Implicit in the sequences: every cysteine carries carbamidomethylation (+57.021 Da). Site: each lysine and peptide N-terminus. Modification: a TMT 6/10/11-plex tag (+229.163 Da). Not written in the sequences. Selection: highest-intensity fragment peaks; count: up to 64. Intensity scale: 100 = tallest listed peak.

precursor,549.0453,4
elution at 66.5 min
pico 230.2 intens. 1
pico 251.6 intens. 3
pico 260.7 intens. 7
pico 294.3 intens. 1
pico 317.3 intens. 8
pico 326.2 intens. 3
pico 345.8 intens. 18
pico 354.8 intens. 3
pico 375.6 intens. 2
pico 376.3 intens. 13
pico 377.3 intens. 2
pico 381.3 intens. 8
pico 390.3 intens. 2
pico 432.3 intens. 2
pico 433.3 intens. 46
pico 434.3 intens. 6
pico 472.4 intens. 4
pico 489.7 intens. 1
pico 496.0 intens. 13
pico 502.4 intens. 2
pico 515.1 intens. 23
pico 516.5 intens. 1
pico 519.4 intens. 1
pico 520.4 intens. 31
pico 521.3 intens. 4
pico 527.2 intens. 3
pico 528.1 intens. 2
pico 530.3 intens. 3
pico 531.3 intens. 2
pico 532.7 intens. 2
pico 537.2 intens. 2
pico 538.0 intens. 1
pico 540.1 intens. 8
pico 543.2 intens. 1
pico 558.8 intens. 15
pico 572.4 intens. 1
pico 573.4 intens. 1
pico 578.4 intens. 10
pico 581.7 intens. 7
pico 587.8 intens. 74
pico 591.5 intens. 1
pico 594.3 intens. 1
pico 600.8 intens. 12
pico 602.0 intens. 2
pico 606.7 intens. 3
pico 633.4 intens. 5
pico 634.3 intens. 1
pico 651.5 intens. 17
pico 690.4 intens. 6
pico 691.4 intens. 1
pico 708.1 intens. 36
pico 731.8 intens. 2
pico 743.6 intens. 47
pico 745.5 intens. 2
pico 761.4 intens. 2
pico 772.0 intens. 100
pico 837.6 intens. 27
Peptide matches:
  VESQEREDVLAGMSGK, probability 0.99
PTMs: only the fixed ones | Calculated mass: 2192.1513 Da | Matched intensity: 59% | Bonds covered: 6 of 15 | Protein match: DNA topoisomerase 2-beta (TOP2B, Q02880) | Protein positions: 1199-1214 | Species: Homo sapiens | Precursor neutral mass: 2192.152 Da
Peak assignments:
| m/z | ion |
|---|---|
| 376.3 | y1 +K |
| 433.3 | y2 +G |
| 520.4 | y3 +S |
| 260.7 | y3++ |
| 326.2 | y4++ +M |
| 354.8 | y5++ +G |
| 708.1 | b10++ |
| 743.6 | b11++ +A |
| 772.0 | b12++ +G |
| 837.6 | b13++ +M |
| 502.4 | y3-H2O |
| 633.4 | y4-H2O |
| 690.4 | y5-H2O |
| 651.5 | y4 or b9++ |
| 377.3 | y1 13C |
| 434.3 | y2 13C |
| 521.3 | y3 13C |
| 634.3 | y4-H2O 13C |
| 691.4 | y5-H2O 13C |

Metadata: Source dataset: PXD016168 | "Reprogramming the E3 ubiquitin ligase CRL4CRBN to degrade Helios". The sample analysed here came from Homo sapiens. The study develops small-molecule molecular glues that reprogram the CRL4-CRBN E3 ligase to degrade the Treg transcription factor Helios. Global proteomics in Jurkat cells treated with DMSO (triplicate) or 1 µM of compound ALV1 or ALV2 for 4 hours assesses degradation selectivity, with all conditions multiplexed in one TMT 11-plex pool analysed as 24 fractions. The sample: run type: fraction series; strain: Jurkat; material: cells; health: T-cell acute lymphoblastic leukemia cell line; time: 4 hours; tmt channels: vehicle (DMSO) x3, ALV1 1 µM, ALV2 1 µM; fraction: 5. The protein sample was treated with trypsin for digestion. Acquisition details: instrument Orbitrap Fusion Lumos, fragmentation CID. Fragments were measured at unit resolution, so match them within 0.5 m/z.